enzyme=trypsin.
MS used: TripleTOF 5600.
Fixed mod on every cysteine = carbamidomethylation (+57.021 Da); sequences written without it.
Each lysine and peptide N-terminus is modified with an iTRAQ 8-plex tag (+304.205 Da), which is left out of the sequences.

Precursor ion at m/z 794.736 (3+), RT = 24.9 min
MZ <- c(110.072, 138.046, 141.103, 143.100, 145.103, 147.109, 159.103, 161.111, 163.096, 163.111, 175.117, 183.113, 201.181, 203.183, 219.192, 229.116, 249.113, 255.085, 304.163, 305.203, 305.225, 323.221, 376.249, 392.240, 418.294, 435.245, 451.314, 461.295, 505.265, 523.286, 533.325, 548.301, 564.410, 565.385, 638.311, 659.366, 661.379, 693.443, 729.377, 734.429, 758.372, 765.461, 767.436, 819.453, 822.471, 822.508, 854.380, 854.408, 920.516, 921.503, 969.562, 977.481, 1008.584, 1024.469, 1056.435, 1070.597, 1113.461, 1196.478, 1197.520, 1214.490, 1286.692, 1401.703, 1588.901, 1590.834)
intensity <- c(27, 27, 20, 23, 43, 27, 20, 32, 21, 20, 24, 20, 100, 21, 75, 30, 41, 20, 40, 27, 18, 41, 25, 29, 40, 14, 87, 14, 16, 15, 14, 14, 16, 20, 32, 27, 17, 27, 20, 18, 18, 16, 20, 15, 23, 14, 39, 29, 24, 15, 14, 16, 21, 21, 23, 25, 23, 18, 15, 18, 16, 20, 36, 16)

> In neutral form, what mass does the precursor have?
(m/z − 1.00728) × 3 = 2381.186 Da.

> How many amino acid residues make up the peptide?
A total of 16 residues.

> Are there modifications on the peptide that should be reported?
No reportable modification.

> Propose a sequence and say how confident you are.
SMDTDNSGTVTFEELK - 0.99

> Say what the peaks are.
392.240 [b1], 451.314 [y1], 505.265 [b2-H2O], 523.286 [b2], 564.410 [y2], 638.311 [b3], 693.443 [y3], 822.471 [y4], 854.380 [b5], 969.562 [y5], 1070.597 [y6]

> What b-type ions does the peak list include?
b1, b2, b3 and b5.

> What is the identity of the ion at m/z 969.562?
At m/z 969.562: y5, corresponding to the last 5 residues (FEELK), charge 1+.

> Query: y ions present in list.
y1, y2, y3, y4, y5 and y6.